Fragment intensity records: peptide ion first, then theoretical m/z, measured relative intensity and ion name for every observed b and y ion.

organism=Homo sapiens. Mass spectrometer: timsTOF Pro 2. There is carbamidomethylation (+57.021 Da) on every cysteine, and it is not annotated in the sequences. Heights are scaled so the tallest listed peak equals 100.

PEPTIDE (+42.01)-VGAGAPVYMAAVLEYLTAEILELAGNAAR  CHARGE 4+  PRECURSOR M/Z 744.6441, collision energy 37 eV
246.156	8 (y2+)
317.193	15 (y3+)
336.693	13 (y7++)
401.214	12 (y8++)
431.236	20 (y4+)
488.258	100 (y5+)
514.298	3 (y10++)
559.295	75 (y6+)
614.338	13 (y12++)
672.379	64 (y7+)
757.388	8 (b8+)
801.421	37 (y8+)
802.936	6 (y15++)
888.428	11 (b9+)
914.505	24 (y9+)
959.466	4 (b10+)
973.533	3 (y18++)
1027.589	8 (y10+)
1156.632	1 (y11+)
1227.669	7 (y12+)

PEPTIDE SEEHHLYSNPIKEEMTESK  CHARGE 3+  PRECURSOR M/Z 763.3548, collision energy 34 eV
346.124	54 (b3+)
464.235	84 (y4+)
483.183	26 (b4+)
492.215	97 (b8++)
549.236	62 (b9++)
595.276	69 (y5+)
596.300	100 (y10++)
597.762	54 (b10++)
620.242	36 (b5+)
653.321	58 (y11++)
724.318	54 (y6+)
733.326	40 (b6+)
778.369	81 (y13++)
834.911	36 (y14++)
853.361	40 (y7+)
903.441	51 (y15++)
963.439	50 (b16++)
981.456	81 (y8+)
983.422	38 (b8+)
1036.491	31 (y17++)
1094.540	34 (y9+)
1097.465	30 (b9+)
1191.593	42 (y10+)

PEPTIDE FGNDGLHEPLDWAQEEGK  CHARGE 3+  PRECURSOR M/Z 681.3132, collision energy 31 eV
333.177	30 (y3+)
424.201	46 (y7++)
434.167	58 (b4+)
435.691	56 (b8++)
462.219	26 (y4+)
484.217	50 (b9++)
540.759	64 (b10++)
586.783	54 (y10++)
590.278	26 (y5+)
598.273	46 (b11++)
661.315	55 (y6+)
691.312	50 (b12++)
719.833	40 (y12++)
726.831	58 (b13++)
741.331	8 (b7+)
804.886	18 (y14++)
847.394	27 (y7+)
870.374	38 (b8+)
919.421	36 (y16++)
919.903	51 (b16++)
947.932	100 (y17++)
948.413	34 (b17++)
962.421	43 (y8+)
967.427	11 (b9+)
1075.505	32 (y9+)
1172.558	18 (y10+)
1195.538	34 (b11+)

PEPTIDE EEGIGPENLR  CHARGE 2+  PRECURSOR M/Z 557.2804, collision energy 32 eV
259.092	6 (b2+)
288.203	4 (y2+)
316.114	9 (b3+)
402.246	12 (y3+)
429.198	3 (b4+)
531.289	8 (y4+)
583.272	2 (b6+)
628.341	26 (y5+)
685.363	100 (y6+)
712.315	1 (b7+)
798.447	5 (y7+)
855.468	24 (y8+)
984.511	2 (y9+)

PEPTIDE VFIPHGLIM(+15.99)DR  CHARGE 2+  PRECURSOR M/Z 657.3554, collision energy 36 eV
247.144	31 (b2+)
360.228	86 (b3+)
550.265	43 (y4+)
663.349	63 (y5+)
720.371	27 (y6+)
857.430	100 (y7+)
954.483	51 (y8+)

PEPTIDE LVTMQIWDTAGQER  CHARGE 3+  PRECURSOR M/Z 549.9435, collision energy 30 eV
304.162	65 (y2+)
314.207	60 (b3+)
432.220	42 (y3+)
445.248	87 (b4+)
489.242	64 (y4+)
560.279	67 (y5+)
573.307	100 (b5+)
661.326	57 (y6+)
686.391	42 (b6+)
776.353	68 (y7+)
962.433	57 (y8+)
1075.517	52 (y9+)

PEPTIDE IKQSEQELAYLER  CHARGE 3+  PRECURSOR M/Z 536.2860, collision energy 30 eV
370.245	43 (b3+)
417.246	90 (y3+)
457.277	40 (b4+)
478.756	61 (b8++)
580.309	100 (y4+)
586.320	51 (b5+)
651.346	95 (y5+)
652.348	48 (b11++)
714.378	54 (b6+)
747.383	42 (y12++)
764.430	37 (y6+)
843.421	44 (b7+)
893.473	30 (y7+)
956.505	45 (b8+)

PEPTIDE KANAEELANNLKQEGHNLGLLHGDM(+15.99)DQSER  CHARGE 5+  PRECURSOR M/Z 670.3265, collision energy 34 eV
391.194	95 (y3+)
514.262	53 (b5+)
519.252	16 (y4+)
643.305	85 (b6+)
687.309	93 (y12++)
712.878	76 (b13++)
743.851	89 (y13++)
756.389	66 (b7+)
800.873	55 (y14++)
953.363	35 (y8+)
1090.511	100 (y19++)
1168.596	65 (b11+)